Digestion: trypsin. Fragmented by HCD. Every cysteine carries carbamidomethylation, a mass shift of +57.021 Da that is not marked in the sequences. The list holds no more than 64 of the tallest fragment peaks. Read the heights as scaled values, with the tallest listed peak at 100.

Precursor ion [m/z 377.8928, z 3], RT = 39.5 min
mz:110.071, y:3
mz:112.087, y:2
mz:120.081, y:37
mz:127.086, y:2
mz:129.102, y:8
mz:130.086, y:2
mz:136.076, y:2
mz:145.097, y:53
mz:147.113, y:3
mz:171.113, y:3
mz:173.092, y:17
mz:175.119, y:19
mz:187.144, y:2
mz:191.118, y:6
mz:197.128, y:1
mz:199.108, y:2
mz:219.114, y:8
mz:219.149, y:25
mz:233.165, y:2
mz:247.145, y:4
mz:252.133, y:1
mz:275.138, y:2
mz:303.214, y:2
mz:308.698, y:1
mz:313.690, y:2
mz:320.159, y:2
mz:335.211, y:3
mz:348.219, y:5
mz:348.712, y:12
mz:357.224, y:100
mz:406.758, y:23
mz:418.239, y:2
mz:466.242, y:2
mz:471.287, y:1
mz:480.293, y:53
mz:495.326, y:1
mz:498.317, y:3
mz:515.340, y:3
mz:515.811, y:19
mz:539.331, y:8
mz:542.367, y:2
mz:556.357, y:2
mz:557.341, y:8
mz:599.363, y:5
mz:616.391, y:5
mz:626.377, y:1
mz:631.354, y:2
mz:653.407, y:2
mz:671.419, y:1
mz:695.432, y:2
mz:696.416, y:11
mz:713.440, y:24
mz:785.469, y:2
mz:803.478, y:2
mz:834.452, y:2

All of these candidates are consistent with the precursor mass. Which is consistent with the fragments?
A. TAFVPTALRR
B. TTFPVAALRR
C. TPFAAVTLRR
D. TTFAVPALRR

The answer is A.

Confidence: 99%
Fragment assignments:
m/z 112.09: Imm-R-NH3
m/z 120.08: Imm-F
m/z 145.10: a2+
m/z 171.11: internal PT-CO
m/z 173.09: b2+
m/z 175.12: y1+
m/z 191.12: internal AF-CO
m/z 197.13: internal VP
m/z 199.11: internal PT
m/z 219.11: internal AF
m/z 219.15: internal FV-CO
m/z 247.15: internal FV
m/z 308.70: y5++
m/z 320.16: b3+
m/z 348.22: y6-H2O++
m/z 348.71: y6-NH3++
m/z 357.22: y6++
m/z 406.76: y7++
m/z 471.29: y8-H2O++
m/z 480.29: y8++
m/z 498.32: y4-NH3+
m/z 515.34: y4+
m/z 515.81: y9++
m/z 539.33: internal PTALR
m/z 599.36: y5-NH3+
m/z 616.39: y5+
m/z 695.43: y6-H2O+
m/z 696.42: y6-NH3+
m/z 713.44: y6+